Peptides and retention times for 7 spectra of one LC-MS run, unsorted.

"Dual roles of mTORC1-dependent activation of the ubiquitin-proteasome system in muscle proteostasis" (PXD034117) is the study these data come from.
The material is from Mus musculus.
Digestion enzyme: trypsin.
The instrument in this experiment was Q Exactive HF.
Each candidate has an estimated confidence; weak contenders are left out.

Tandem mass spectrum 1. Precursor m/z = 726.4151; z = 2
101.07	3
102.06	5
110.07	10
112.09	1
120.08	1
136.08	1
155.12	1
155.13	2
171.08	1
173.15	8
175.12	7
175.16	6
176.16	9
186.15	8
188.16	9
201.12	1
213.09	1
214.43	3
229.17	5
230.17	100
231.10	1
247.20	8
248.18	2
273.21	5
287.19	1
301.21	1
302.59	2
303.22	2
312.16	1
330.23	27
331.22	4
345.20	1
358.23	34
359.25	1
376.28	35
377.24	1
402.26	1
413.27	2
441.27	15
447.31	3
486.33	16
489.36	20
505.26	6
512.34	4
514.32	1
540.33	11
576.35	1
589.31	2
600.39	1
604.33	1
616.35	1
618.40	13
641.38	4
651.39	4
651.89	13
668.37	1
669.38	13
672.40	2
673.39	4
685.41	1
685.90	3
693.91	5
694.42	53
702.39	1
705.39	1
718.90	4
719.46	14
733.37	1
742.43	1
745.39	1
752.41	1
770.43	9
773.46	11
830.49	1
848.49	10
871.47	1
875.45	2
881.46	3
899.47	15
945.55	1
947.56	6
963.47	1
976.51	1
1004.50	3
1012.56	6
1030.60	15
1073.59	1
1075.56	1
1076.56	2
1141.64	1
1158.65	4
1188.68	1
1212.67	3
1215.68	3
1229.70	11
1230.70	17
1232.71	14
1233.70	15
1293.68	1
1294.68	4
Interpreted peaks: 376.28 -> y1; 489.36 -> y2; 618.40 -> y3; 719.46 -> y4; 848.49 -> y5; 947.56 -> y6; 358.23 -> b1; 505.26 -> b2; 604.33 -> b3; 733.37 -> b4; 963.47 -> b6; 1076.56 -> b7; 359.25 -> y1-NH3; 600.39 -> y3-H2O; 830.49 -> y5-H2O; 1030.60 -> y7-CH4SO; 441.27 -> b2-CH4SO; 540.33 -> b3-CH4SO; 669.38 -> b4-CH4SO; 770.43 -> b5-CH4SO; 899.47 -> b6-CH4SO; 330.23 -> a1; 694.42 -> prec-CH4SO²⁺; 101.07 -> imm Q; 102.06 -> imm E; 230.17 -> whole tag
Call: [+229.1629]-QM[+15.9949]VETELK[+229.1629] (prob. 0.99)
Eluted at 37.9 min

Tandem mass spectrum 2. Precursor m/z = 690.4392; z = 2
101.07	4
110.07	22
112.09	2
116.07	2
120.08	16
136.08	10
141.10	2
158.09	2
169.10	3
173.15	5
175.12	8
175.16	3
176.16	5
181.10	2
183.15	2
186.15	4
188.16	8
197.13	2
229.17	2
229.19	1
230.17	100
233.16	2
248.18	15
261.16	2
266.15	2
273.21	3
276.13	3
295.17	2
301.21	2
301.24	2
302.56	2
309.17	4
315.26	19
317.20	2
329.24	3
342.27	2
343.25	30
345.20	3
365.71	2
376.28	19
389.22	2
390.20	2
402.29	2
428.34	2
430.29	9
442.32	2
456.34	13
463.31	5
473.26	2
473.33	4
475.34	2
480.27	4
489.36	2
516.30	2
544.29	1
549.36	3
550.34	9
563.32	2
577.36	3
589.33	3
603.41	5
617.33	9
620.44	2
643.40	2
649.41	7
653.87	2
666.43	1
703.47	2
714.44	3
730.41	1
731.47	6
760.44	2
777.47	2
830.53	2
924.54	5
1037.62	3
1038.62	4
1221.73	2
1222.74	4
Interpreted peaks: 376.28 -> y1; 463.31 -> y2; 550.34 -> y3; 649.41 -> y4; 777.47 -> y5; 924.54 -> y6; 1037.62 -> y7; 343.25 -> b1; 456.34 -> b2; 603.41 -> b3; 731.47 -> b4; 830.53 -> b5; 760.44 -> y5-NH3; 714.44 -> b4-NH3; 315.26 -> a1; 428.34 -> a2; 703.47 -> a4; 389.22 -> int IFQ; 101.07 -> imm Q; 120.08 -> imm F; 230.17 -> whole tag; 1038.62 -> y7 13C
Call: [+229.1629]-IIFQVSSK[+229.1629] (prob. 0.99)
Eluted at 65.1 min

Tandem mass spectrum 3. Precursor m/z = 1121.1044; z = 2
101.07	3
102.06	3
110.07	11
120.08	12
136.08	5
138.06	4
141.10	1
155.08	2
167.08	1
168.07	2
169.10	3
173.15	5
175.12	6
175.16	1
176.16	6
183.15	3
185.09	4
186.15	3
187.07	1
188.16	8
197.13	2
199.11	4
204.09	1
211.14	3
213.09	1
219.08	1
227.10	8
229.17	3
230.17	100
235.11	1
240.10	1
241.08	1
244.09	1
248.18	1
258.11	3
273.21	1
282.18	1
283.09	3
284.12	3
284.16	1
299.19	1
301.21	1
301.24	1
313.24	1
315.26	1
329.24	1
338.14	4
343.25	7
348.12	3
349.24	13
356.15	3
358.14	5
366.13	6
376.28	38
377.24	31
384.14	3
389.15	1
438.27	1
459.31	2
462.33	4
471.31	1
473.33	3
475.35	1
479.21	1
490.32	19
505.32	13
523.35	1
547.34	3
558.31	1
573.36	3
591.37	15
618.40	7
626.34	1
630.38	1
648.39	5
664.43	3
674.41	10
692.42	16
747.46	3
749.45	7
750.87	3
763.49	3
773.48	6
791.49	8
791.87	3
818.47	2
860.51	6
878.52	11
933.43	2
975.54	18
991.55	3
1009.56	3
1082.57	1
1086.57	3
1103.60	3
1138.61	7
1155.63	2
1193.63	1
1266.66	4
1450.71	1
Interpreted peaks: 376.28 -> y1; 505.32 -> y2; 618.40 -> y3; 749.45 -> y4; 975.54 -> y6; 1103.60 -> y7; 1450.71 -> y10; 377.24 -> b1; 490.32 -> b2; 591.37 -> b3; 692.42 -> b4; 791.49 -> b5; 878.52 -> b6; 1009.56 -> b7; 1138.61 -> b8; 1266.66 -> b9; 1086.57 -> y7-NH3; 573.36 -> b3-H2O; 674.41 -> b4-H2O; 773.48 -> b5-H2O; 860.51 -> b6-H2O; 991.55 -> b7-H2O; 349.24 -> a1; 462.33 -> a2; 664.43 -> a4; 763.49 -> a5; 199.11 -> int PE-CO; 219.08 -> int SM; 227.10 -> int PE; 240.10 -> int EQ-H2O; 258.11 -> int EQ; 348.12 -> int SME; 358.14 -> int PEM; 389.15 -> int MEQ; 101.07 -> imm Q; 102.06 -> imm E; 120.08 -> imm F; 230.17 -> whole tag
Call: [+229.1629]-FLTTVSMEQPEMLEK[+229.1629] (prob. 0.99)
Eluted at 82.8 min

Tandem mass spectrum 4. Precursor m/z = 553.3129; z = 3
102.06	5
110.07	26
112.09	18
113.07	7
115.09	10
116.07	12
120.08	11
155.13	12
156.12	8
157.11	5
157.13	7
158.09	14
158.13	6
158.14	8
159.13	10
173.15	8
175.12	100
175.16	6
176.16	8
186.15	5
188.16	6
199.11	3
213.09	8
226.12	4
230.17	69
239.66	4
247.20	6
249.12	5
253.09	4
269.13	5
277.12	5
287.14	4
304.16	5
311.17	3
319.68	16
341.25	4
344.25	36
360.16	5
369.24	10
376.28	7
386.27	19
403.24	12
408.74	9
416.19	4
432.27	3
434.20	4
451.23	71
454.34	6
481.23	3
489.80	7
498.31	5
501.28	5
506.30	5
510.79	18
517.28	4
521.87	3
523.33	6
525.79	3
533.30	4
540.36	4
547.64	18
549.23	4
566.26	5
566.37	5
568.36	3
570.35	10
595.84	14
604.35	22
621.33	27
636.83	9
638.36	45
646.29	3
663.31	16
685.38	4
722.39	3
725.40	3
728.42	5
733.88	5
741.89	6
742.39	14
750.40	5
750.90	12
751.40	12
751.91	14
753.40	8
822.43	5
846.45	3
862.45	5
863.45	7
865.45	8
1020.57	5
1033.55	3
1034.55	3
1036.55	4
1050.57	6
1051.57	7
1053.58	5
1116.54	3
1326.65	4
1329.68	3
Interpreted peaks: 175.12 -> y1; 304.16 -> y2; 451.23 -> y3; 226.12 -> y3²⁺; 566.26 -> y4; 663.31 -> y5; 1020.57 -> y6; 510.79 -> y6²⁺; 636.83 -> y8²⁺; 386.27 -> b1; 523.33 -> b2; 638.36 -> b3; 319.68 -> b3²⁺; 498.31 -> b4²⁺; 604.35 -> b6²⁺; 157.11 -> y1-H2O; 158.09 -> y1-NH3; 287.14 -> y2-NH3; 434.20 -> y3-NH3; 549.23 -> y4-NH3; 646.29 -> y5-NH3; 506.30 -> b2-NH3; 621.33 -> b3-NH3; 311.17 -> b3-NH3²⁺; 489.80 -> b4-NH3²⁺; 595.84 -> b6-NH3²⁺; 547.64 -> prec-NH3³⁺; 213.09 -> int PD; 249.12 -> int FE-CO; 253.09 -> int HD; 277.12 -> int FE; 360.16 -> int PDF; 570.35 -> int DK[+229.1629]P; 685.38 -> int DK[+229.1629]PD; 102.06 -> imm E; 110.07 -> imm H; 112.09 -> imm R-NH3; 120.08 -> imm F; 230.17 -> whole tag
Call: [+229.1629]-RHDK[+229.1629]PDFER (prob. 0.99)
Eluted at 20.7 min

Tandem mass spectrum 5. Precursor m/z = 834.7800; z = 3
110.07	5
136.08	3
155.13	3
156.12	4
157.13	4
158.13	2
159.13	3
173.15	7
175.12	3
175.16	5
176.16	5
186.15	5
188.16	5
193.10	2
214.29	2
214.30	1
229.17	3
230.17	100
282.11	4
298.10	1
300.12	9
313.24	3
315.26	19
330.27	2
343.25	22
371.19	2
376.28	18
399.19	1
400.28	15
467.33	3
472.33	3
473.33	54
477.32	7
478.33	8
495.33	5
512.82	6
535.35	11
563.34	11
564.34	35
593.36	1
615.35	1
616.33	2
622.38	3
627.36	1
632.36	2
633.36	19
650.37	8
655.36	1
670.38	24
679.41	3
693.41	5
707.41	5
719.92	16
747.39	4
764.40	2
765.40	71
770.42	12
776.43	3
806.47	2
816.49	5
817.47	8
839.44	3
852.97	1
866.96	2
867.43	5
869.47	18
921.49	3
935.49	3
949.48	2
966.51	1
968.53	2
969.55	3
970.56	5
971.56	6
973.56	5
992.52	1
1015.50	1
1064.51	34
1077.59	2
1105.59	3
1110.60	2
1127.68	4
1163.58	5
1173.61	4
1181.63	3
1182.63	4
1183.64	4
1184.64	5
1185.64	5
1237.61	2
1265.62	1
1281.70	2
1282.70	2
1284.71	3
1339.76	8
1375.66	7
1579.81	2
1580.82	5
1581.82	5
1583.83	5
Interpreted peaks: 376.28 -> y1; 473.33 -> y2; 633.36 -> y3; 770.42 -> y4; 1127.68 -> y5; 564.34 -> y5²⁺; 1339.76 -> y7; 670.38 -> y7²⁺; 719.92 -> y8²⁺; 869.47 -> y11²⁺; 343.25 -> b1; 400.28 -> b2; 563.34 -> b3; 650.37 -> b4; 765.40 -> b5; 949.48 -> b7; 1064.51 -> b8; 1163.58 -> b9; 1375.66 -> b11; 866.96 -> b12²⁺; 935.49 -> b13²⁺; 1015.50 -> b14²⁺; 615.35 -> y3-H2O; 616.33 -> y3-NH3; 632.36 -> b4-H2O; 747.39 -> b5-H2O; 315.26 -> a1; 535.35 -> a3; 622.38 -> a4; 921.49 -> a7; 282.11 -> int SDP-H2O; 298.10 -> int HC[+57.0215]; 300.12 -> int SDP; 399.19 -> int PSDV; 467.33 -> int K[+229.1629]H-CO; 495.33 -> int K[+229.1629]H; 655.36 -> int K[+229.1629]HC[+57.0215]; 707.41 -> int PDK[+229.1629]H; 867.43 -> int PDK[+229.1629]HC[+57.0215]; 110.07 -> imm H; 136.08 -> imm Y; 230.17 -> whole tag
Call: [+229.1629]-IGYSDPSDVPDK[+229.1629]HC[+57.0215]PK[+229.1629] (prob. 0.99)
Eluted at 36.8 min

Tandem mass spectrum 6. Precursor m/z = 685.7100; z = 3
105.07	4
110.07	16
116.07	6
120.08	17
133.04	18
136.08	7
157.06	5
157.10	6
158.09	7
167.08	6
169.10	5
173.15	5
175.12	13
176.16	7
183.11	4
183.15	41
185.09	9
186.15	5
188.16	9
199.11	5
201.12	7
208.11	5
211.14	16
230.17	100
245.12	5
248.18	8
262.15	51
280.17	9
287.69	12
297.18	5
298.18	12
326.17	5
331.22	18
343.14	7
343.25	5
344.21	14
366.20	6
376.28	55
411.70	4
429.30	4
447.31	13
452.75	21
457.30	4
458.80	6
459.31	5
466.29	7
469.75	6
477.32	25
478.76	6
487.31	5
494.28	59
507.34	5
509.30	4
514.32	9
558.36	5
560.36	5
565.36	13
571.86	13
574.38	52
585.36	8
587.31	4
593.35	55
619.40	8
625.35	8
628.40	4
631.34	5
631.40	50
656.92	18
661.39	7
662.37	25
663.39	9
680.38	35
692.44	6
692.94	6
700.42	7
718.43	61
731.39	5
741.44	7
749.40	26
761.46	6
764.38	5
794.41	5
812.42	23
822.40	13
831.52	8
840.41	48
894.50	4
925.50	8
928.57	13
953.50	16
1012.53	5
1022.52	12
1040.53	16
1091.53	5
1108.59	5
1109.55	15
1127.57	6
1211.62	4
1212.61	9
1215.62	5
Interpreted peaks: 376.28 -> y1; 477.32 -> y2; 574.38 -> y3; 287.69 -> y3²⁺; 631.40 -> y4; 718.43 -> y5; 831.52 -> y6; 928.57 -> y7; 331.22 -> b1; 494.28 -> b2; 593.35 -> b3; 680.38 -> b4; 840.41 -> b5; 953.50 -> b6; 1040.53 -> b7; 1127.57 -> b8; 459.31 -> y2-H2O; 700.42 -> y5-H2O; 662.37 -> b4-H2O; 822.40 -> b5-H2O; 1022.52 -> b7-H2O; 1109.55 -> b8-H2O; 466.29 -> a2; 565.36 -> a3; 812.42 -> a5; 925.50 -> a6; 1012.53 -> a7; 157.10 -> int SP-CO; 167.08 -> int SP-H2O; 183.11 -> int LS-H2O; 183.15 -> int PL-CO; 185.09 -> int SP; 199.11 -> int PT; 201.12 -> int LS; 211.14 -> int PL; 280.17 -> int SPL-H2O; 298.18 -> int SPL; 133.04 -> imm C(cam); 136.08 -> imm Y; 230.17 -> whole tag
Call: [+229.1629]-TYVSC[+57.0215]LSSPLSGPTK[+229.1629] (prob. 0.90)
Eluted at 56.4 min

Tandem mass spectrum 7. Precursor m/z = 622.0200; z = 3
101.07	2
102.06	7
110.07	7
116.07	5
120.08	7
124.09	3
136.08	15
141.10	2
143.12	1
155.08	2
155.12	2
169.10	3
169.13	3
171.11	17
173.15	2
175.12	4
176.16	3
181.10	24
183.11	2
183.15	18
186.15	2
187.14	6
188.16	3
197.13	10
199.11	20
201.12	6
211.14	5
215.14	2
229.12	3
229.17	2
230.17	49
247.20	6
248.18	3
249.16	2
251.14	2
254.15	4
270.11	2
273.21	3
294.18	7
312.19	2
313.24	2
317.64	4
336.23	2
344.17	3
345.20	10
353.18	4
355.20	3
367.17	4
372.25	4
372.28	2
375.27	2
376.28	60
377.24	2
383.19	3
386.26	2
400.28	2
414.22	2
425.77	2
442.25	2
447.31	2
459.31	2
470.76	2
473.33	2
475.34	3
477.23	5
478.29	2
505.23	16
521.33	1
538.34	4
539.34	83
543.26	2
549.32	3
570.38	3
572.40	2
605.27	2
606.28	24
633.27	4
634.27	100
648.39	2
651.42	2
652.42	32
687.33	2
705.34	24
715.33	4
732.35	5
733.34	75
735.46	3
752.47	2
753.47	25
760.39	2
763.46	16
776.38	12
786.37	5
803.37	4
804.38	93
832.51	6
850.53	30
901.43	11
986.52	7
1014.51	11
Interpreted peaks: 376.28 -> y1; 539.34 -> y2; 652.42 -> y3; 753.47 -> y4; 377.24 -> y4²⁺; 850.53 -> y5; 425.77 -> y5²⁺; 345.20 -> b1; 505.23 -> b2; 634.27 -> b3; 733.34 -> b4; 804.38 -> b5; 901.43 -> b6; 1014.51 -> b7; 521.33 -> y2-H2O; 735.46 -> y4-H2O; 832.51 -> y5-H2O; 715.33 -> b4-H2O; 786.37 -> b5-H2O; 477.23 -> a2; 606.28 -> a3; 705.34 -> a4; 776.38 -> a5; 986.52 -> a7; 141.10 -> int AP-CO; 143.12 -> int VA-CO; 169.10 -> int AP; 171.11 -> int VA; 181.10 -> int PT-H2O; 183.15 -> int PL-CO; 187.14 -> int TI-CO; 197.13 -> int TI-H2O; 199.11 -> int PT; 201.12 -> int EV-CO; 211.14 -> int PL; 215.14 -> int TI; 229.12 -> int EV; 294.18 -> int LPT-H2O; 312.19 -> int LPT; 102.06 -> imm E; 136.08 -> imm Y; 230.17 -> whole tag
Call: [+229.1629]-DC[+57.0215]EVAPLPTIYK[+229.1629] (prob. 0.99)
Eluted at 66.5 min